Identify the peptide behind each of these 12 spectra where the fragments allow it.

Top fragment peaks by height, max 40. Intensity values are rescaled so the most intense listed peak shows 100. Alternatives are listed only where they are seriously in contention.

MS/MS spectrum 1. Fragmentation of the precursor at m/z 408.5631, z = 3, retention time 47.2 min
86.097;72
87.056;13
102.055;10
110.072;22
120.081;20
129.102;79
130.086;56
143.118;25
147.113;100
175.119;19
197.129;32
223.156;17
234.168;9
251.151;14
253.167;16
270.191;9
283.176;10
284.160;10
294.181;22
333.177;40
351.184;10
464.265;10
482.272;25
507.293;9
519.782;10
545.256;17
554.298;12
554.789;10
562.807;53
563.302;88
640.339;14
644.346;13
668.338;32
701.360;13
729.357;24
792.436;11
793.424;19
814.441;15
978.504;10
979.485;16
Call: VNT[Dehydrated]LIRPDGEK, probability 85%; else other, probability 15%
Share of listed intensity explained: 52%; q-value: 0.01
Peak assignments:
m/z 86.097: imm. L/I
m/z 87.056: imm. N
m/z 102.055: imm. E
m/z 129.102: y1-H2O
m/z 130.086: y1-NH3
m/z 147.113: y1
m/z 333.177: y3
m/z 351.184: y6²⁺
m/z 464.265: y8²⁺
m/z 482.272: int(IRPD)
m/z 545.256: y5
m/z 554.298: y10-NH3²⁺
m/z 562.807: y10²⁺
m/z 701.360: y6
m/z 814.441: y7

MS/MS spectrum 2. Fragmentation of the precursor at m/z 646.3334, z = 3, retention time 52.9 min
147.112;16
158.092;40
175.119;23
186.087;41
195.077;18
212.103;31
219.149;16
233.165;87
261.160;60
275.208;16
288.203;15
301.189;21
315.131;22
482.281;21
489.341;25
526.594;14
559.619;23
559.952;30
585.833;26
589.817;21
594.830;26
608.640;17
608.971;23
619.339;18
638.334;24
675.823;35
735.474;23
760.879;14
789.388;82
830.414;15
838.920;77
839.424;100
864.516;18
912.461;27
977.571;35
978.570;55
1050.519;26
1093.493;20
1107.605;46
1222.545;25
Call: IFVGGIKEDTEEHH[Carbamidomethyl]LR, probability 45%; else LFVGGIKEDTEEHH[Carbamidomethyl]LR, probability 45%; else other, probability 10%
I/L variants: identical fragment masses.
Peak assignments (best match):
m/z 158.092: y1-NH3
m/z 175.119: y1
m/z 233.165: a2
m/z 261.160: b2
m/z 288.203: y2
m/z 482.281: y3
m/z 526.594: y13³⁺
m/z 559.619: y14³⁺
m/z 559.952: y14³⁺ iso1
m/z 608.640: y15³⁺
m/z 608.971: y15³⁺ iso1
m/z 619.339: y4
m/z 675.823: y10²⁺
m/z 760.879: y12²⁺
m/z 789.388: y13²⁺
m/z 830.414: y14-NH3²⁺
m/z 838.920: y14²⁺
m/z 839.424: y14²⁺ iso1
m/z 912.461: y15²⁺
m/z 1093.493: y8
m/z 1222.545: y9

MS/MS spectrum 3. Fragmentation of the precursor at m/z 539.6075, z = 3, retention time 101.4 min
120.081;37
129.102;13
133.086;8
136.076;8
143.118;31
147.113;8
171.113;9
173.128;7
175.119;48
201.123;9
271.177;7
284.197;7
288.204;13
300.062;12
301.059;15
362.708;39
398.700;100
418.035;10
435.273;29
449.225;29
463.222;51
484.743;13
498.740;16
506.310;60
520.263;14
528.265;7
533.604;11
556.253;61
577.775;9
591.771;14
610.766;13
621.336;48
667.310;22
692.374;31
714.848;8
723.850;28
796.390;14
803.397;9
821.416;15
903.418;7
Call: GLLLFVDEADAFLR and a calcium ion in place of two protons (+37.947 Da), position not fixed by the fragments, probability 90%
Peak assignments:
m/z 120.081: imm. F
m/z 143.118: a2
m/z 171.113: b2
m/z 175.119: y1
m/z 271.177: y2-NH3
m/z 284.197: b3
m/z 288.204: y2
m/z 435.273: y3
m/z 506.310: y4
m/z 533.604: prec-H2O³⁺
m/z 610.766: y10²⁺
m/z 621.336: y5
m/z 667.310: y11²⁺
m/z 692.374: y6
m/z 714.848: y12-H2O²⁺
m/z 723.850: y12²⁺
m/z 796.390: b7
m/z 803.397: y7-H2O
m/z 821.416: y7

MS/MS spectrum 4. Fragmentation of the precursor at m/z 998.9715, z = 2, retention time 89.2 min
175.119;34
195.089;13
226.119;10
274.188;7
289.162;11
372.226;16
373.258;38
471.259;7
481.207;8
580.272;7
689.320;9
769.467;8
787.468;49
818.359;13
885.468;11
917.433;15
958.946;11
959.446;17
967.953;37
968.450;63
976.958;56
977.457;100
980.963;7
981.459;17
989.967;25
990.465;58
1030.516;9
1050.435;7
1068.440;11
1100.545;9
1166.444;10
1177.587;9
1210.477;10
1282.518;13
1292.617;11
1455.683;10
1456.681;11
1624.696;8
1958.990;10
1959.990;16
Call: GHYTEGAELVDSVLDVVR plus a potassium ion in place of a proton (+37.956 Da), site not determined, probability 40%; else other, probability 60%
Peak assignments:
m/z 175.119: y1
m/z 195.089: b2
m/z 274.188: y2
m/z 373.258: y3
m/z 471.259: y4-NH3
m/z 769.467: y7-H2O
m/z 787.468: y7
m/z 885.468: y8-NH3
m/z 989.967: prec-H2O²⁺
m/z 990.465: prec-NH3²⁺
m/z 1210.477: b11
m/z 1624.696: b15

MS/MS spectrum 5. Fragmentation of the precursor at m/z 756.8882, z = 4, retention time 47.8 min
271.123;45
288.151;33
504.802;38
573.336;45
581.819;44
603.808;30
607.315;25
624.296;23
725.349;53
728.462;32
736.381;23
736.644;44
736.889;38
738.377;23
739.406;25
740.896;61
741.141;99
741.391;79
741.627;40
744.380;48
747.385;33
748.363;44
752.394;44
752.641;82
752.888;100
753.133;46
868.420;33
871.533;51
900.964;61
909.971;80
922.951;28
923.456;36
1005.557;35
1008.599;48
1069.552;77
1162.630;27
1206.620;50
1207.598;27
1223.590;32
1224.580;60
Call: VRGVAM[Oxidation]NPVEHPFGGGNH[Oxidation]QHIGKPSTIR, probability 35%; else other, probability 65%
Peak assignments:
m/z 504.802: y9²⁺
m/z 573.336: y5
m/z 603.808: b11²⁺
m/z 744.380: b7
m/z 752.394: prec-H2O⁴⁺
m/z 752.641: prec-NH3⁴⁺
m/z 752.888: prec-NH3⁴⁺ iso1
m/z 753.133: prec-NH3⁴⁺ iso2
m/z 868.420: b17²⁺
m/z 871.533: y8
m/z 900.964: y17-H2O²⁺
m/z 909.971: y17²⁺
m/z 1008.599: y9
m/z 1069.552: b10
m/z 1206.620: b11

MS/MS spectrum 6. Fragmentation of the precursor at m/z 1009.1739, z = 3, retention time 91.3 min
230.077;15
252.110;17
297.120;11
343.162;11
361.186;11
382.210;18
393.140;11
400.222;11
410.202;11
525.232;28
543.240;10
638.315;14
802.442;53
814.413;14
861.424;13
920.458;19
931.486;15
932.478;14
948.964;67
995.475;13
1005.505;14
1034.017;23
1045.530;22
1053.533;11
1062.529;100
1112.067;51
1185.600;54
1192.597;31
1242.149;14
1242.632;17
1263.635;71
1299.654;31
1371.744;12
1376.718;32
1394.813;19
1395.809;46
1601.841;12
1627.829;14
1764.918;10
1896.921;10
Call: EAGGIDLFVGGIGPDGH[Carbamidomethyl]IAFNEPGSSLVSR, probability 70%; else other, probability 30%
Peak assignments:
m/z 252.110: int(GH[Carbamidomethyl])
m/z 297.120: b4-H2O
m/z 343.162: int(GGID)
m/z 361.186: int(FVGG)
m/z 410.202: b5-H2O
m/z 525.232: b6-H2O
m/z 543.240: b6
m/z 638.315: b7-H2O
m/z 802.442: y8
m/z 814.413: y15²⁺
m/z 920.458: y17²⁺
m/z 931.486: y9
m/z 948.964: y18²⁺
m/z 1005.505: y19²⁺
m/z 1034.017: y20²⁺
m/z 1045.530: y10
m/z 1062.529: y21²⁺
m/z 1112.067: y22²⁺
m/z 1185.600: y23²⁺
m/z 1192.597: y11
m/z 1242.149: y24²⁺
m/z 1263.635: y12
m/z 1299.654: y25²⁺
m/z 1376.718: y13
m/z 1627.829: y15
m/z 1896.921: y18

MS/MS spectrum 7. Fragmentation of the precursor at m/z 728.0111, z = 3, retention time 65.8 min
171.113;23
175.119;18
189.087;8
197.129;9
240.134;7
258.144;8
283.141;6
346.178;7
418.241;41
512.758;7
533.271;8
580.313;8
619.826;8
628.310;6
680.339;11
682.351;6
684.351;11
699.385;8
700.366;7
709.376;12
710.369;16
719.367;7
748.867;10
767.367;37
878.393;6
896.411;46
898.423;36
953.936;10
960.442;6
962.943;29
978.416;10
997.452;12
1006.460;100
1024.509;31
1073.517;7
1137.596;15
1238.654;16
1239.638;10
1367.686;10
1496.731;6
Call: GLSED[Dehydrated]TTEETLKESFDGSVR, probability 35%; else GLSEDTT[Dehydrated]EETLKESFDGSVR, probability 30%; else GLSEDT[Dehydrated]TEETLKESFDGSVR, probability 25%
Localization is not certain.
Peak assignments (best match):
m/z 171.113: b2
m/z 175.119: y1
m/z 240.134: b3-H2O
m/z 258.144: b3
m/z 418.241: y4
m/z 512.758: y9²⁺
m/z 533.271: y5
m/z 619.826: y11²⁺
m/z 680.339: y6
m/z 684.351: y12²⁺
m/z 748.867: y13²⁺
m/z 767.367: y7
m/z 878.393: y8-H2O
m/z 896.411: y8
m/z 898.423: y16²⁺
m/z 953.936: y17-H2O²⁺
m/z 962.943: y17²⁺
m/z 997.452: y18-H2O²⁺
m/z 1006.460: y18²⁺
m/z 1024.509: y9
m/z 1137.596: y10
m/z 1238.654: y11
m/z 1367.686: y12
m/z 1496.731: y13

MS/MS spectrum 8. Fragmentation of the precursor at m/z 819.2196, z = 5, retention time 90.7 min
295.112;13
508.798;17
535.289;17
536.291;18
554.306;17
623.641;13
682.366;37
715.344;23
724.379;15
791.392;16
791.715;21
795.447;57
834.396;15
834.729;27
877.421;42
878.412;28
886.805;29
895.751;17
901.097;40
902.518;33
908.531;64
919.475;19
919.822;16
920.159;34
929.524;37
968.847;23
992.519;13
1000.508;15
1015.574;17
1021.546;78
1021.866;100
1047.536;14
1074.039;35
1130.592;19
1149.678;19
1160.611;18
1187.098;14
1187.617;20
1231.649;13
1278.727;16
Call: not identified

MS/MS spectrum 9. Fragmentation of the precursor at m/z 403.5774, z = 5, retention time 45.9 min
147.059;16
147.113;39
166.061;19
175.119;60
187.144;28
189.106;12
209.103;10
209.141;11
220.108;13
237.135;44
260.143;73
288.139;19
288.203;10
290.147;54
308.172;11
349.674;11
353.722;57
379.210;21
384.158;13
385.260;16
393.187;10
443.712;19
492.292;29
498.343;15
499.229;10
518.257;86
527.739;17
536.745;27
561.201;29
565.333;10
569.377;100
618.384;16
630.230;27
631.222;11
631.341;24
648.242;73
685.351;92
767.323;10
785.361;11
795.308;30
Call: C[Carbamidomethyl]R[Methyl]DDSFFGETSHNYHK, probability 40%; else C[Carbamidomethyl]RD[Methyl]DSFFGETSHNYHK, probability 25%; else C[Carbamidomethyl]RDD[Methyl]SFFGETSHNYHK, probability 25%
Localization is not certain.
Peak assignments (best match):
m/z 147.113: y1
m/z 349.674: y5²⁺
m/z 393.187: y6²⁺
m/z 443.712: y7²⁺
m/z 499.229: y8-H2O²⁺
m/z 527.739: y9-H2O²⁺
m/z 536.745: y9²⁺
m/z 561.201: b4
m/z 630.230: b5-H2O
m/z 631.222: b5-NH3
m/z 648.242: b5
m/z 785.361: y6
m/z 795.308: b6

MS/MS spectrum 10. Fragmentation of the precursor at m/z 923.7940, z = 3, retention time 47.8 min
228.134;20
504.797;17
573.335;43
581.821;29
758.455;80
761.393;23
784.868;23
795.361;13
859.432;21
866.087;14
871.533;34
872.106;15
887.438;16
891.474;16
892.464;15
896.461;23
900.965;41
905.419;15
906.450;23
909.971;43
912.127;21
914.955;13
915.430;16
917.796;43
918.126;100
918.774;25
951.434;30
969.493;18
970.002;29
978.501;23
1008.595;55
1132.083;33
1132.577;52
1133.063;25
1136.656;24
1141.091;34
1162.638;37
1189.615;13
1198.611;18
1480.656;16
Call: GVAM[Oxidation]NPVEHPFGGGNH[Oxidation]QHIGKPSTIR, probability 25%; else GVAM[Oxidation]NPVEHP[Oxidation]FGGGNHQHIGKPSTIR, probability 10%; else other, probability 65%
Localization is not certain.
Peak assignments (best match):
m/z 228.134: b3
m/z 504.797: y9²⁺
m/z 573.335: y5
m/z 758.455: y7
m/z 871.533: y8
m/z 887.438: b9-CH4SO
m/z 900.965: y17-H2O²⁺
m/z 909.971: y17²⁺
m/z 917.796: prec-H2O³⁺
m/z 918.126: prec-NH3³⁺
m/z 951.434: b9
m/z 969.493: y18-H2O²⁺
m/z 970.002: y18-H2O²⁺ iso1
m/z 978.501: y18²⁺
m/z 1008.595: y9
m/z 1132.083: y21-H2O²⁺
m/z 1132.577: y21-NH3²⁺
m/z 1136.656: y10
m/z 1141.091: y21²⁺
m/z 1480.656: b15

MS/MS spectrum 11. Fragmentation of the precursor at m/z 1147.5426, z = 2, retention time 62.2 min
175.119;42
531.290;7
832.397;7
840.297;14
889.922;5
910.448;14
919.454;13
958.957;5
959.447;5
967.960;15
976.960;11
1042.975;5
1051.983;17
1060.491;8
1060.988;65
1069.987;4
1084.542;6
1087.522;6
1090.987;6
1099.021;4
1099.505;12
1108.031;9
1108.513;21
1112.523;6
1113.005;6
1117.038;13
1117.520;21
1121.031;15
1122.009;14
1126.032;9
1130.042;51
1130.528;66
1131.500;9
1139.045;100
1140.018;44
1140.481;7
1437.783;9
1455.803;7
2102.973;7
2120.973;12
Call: NIDDGTSDRPYSHALVAGIDR and a sodium ion in place of a proton (+21.982 Da), position not fixed by the fragments, probability 40%; else other, probability 60%
Peak assignments:
m/z 175.119: y1
m/z 531.290: y5
m/z 840.297: b8
m/z 910.448: y17-NH3²⁺
m/z 967.960: y18-NH3²⁺
m/z 1051.983: b20-NH3²⁺
m/z 1060.491: b20²⁺
m/z 1139.045: prec-NH3²⁺
m/z 1437.783: y13-NH3
m/z 2102.973: b20-NH3

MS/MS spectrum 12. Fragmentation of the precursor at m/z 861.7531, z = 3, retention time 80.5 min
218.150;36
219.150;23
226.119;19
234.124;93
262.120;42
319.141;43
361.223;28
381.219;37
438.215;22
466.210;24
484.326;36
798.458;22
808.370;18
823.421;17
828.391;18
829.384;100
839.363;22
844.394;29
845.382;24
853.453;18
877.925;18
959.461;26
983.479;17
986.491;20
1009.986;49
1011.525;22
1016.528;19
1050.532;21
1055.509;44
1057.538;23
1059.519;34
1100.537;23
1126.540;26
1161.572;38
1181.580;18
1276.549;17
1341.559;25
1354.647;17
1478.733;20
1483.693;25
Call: [Carbamidomethyl]-GFGFVTYATVEEVDAAM[Oxidation]NARPHK, probability 70%; else other, probability 30%
Peak assignments:
m/z 234.124: a2
m/z 262.120: b2
m/z 319.141: b3
m/z 381.219: y3
m/z 438.215: a4
m/z 466.210: b4
m/z 829.384: b7
m/z 877.925: y16²⁺
m/z 959.461: y17²⁺
m/z 983.479: b9-H2O
m/z 1009.986: y18²⁺
m/z 1011.525: y9
m/z 1050.532: y19-H2O²⁺
m/z 1059.519: y19²⁺
m/z 1100.537: b10
m/z 1126.540: y10
m/z 1161.572: y21²⁺
m/z 1354.647: y12
m/z 1483.693: y13

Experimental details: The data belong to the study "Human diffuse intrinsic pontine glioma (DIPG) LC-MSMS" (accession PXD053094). The sample originates from Homo sapiens. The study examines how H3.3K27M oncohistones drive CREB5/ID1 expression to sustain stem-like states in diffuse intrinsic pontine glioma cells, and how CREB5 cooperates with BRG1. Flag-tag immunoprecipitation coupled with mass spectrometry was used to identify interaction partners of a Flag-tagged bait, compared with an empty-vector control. Proteolysis was carried out with trypsin. Recorded with HCD fragmentation (instrument: Q Exactive HF).